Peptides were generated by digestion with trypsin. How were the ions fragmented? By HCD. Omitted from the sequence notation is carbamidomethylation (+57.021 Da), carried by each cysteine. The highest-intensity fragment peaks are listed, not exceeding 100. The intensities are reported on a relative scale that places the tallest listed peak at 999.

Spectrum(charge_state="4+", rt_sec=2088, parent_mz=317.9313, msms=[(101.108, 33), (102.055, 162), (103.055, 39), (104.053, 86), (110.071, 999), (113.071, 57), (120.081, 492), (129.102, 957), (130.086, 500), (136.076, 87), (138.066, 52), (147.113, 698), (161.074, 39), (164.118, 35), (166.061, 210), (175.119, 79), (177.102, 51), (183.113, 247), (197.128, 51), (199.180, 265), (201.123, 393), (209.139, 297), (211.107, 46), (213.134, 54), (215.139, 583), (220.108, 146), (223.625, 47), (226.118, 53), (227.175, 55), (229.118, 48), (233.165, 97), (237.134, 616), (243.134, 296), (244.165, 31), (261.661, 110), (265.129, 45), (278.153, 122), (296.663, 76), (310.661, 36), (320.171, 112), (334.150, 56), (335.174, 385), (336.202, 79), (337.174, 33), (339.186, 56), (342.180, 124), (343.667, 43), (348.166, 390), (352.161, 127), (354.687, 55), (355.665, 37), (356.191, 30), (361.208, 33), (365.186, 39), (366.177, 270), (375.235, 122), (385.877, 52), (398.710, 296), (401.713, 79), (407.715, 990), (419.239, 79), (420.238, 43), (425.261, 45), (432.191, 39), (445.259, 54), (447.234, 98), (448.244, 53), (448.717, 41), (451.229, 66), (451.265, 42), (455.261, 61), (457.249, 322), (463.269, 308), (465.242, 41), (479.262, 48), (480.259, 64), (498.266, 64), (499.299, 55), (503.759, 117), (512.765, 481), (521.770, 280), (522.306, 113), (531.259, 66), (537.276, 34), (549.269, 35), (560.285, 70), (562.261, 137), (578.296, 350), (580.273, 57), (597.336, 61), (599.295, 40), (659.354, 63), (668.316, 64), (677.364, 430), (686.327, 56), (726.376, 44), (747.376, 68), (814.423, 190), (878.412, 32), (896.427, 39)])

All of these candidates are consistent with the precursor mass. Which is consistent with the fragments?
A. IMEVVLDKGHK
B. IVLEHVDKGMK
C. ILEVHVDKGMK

It is C, ILEVHVDKGMK.

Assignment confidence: confident
Annotated peaks:
m/z 110.071: Imm-H
m/z 407.715: y7^2
m/z 129.102: y1-H2O
m/z 147.113: y1
m/z 237.134: int(VH)
m/z 215.139: int(LE-CO)
m/z 130.086: y1-NH3
m/z 512.765: y9-H2O^2
m/z 677.364: y6
m/z 201.123: int(EV-CO)
m/z 348.166: int(EVH-H2O)
m/z 335.174: y3
m/z 578.296: y5
m/z 457.249: y8^2
m/z 463.269: y4
m/z 209.139: int(VH-CO)
m/z 398.710: y7-H2O^2
m/z 243.134: int(LE)
m/z 521.770: y9^2
m/z 366.177: int(EVH)
m/z 199.180: a2
m/z 814.423: y7
m/z 102.055: Imm-E
m/z 352.161: int(HVD)
m/z 278.153: y2
m/z 104.053: Imm-M
m/z 336.202: int(VHV)
m/z 560.285: y5-H2O
m/z 451.229: int(VHVD)
m/z 480.259: int(HVDK)
m/z 659.354: y6-H2O
m/z 339.186: y6^2
m/z 227.175: b2
m/z 445.259: y4-H2O
m/z 448.244: y8-H2O^2
m/z 385.877: y10^3
m/z 229.118: int(EV)
m/z 479.262: int(LEVH)
m/z 223.625: y4-NH3^2
m/z 211.107: int(EV-H2O)
m/z 465.242: int(EVHV)
m/z 432.191: int(DKGM)
m/z 101.108: Imm-K